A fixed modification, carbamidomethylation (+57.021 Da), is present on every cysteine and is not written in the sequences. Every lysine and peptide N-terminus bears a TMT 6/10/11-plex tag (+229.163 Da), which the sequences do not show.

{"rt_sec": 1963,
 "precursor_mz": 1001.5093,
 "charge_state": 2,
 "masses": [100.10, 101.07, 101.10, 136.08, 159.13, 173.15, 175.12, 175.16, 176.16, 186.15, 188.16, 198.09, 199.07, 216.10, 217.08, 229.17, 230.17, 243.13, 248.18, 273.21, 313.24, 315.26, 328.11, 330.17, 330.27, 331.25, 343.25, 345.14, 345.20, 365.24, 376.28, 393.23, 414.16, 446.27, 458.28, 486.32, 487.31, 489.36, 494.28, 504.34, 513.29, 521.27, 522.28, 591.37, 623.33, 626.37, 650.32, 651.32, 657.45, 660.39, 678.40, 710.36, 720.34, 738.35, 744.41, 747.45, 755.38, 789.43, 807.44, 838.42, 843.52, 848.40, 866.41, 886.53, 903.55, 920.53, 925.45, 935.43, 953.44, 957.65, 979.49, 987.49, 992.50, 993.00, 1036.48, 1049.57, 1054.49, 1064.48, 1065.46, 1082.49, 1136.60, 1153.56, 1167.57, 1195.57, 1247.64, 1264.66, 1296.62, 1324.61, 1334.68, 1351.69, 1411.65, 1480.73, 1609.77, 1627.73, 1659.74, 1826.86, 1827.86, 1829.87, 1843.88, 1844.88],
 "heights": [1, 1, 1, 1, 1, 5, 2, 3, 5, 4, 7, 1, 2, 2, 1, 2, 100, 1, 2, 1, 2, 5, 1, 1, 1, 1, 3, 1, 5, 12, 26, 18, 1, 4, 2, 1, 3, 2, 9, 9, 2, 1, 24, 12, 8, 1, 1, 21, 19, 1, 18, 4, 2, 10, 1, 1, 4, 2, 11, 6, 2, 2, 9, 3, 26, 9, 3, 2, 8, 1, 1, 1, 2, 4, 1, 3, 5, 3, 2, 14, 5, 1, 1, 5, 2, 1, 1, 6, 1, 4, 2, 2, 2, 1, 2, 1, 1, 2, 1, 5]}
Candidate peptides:
- YEESQSELESSQK, 99%
Calculated monoisotopic mass: 2000.9944 Da
Error: +4.8 ppm
Measured neutral mass: 2001.004 Da
Marked peaks:
101.07 → imm. Q
136.08 → imm. Y
198.09 → SQ-18 internal
199.07 → ES-18 internal
216.10 → SQ internal
217.08 → ES internal
230.17 → cleaved tag
243.13 → EL internal
330.17 → SEL internal
345.14 → ESQ internal
365.24 → a1
376.28 → y1
393.23 → b1
486.32 → y2-18
487.31 → y2-17
494.28 → a2
504.34 → y2
522.28 → b2
591.37 → y3
623.33 → a3
651.32 → b3
660.39 → y4-18
678.40 → y4
710.36 → a4
720.34 → b4-18
738.35 → b4
789.43 → y5-18
807.44 → y5
838.42 → a5
848.40 → b5-18
866.41 → b5
920.53 → y6
925.45 → a6
935.43 → b6-18
953.44 → b6
992.50 → p-18^2
993.00 → p-18^2 13C
1049.57 → y7
1054.49 → a7
1064.48 → b7-18
1065.46 → b7-17
1082.49 → b7
1136.60 → y8
1167.57 → a8
1195.57 → b8
1247.64 → y9-17
1264.66 → y9
1296.62 → a9
1324.61 → b9
1334.68 → y10-17
1351.69 → y10
1411.65 → b10
1480.73 → y11
1609.77 → y12

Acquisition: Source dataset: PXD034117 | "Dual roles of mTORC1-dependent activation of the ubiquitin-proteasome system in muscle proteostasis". Source organism: Mus musculus. Conditions of this sample: material: skeletal muscle. The protein sample was treated with trypsin for digestion. MS used: Q Exactive HF.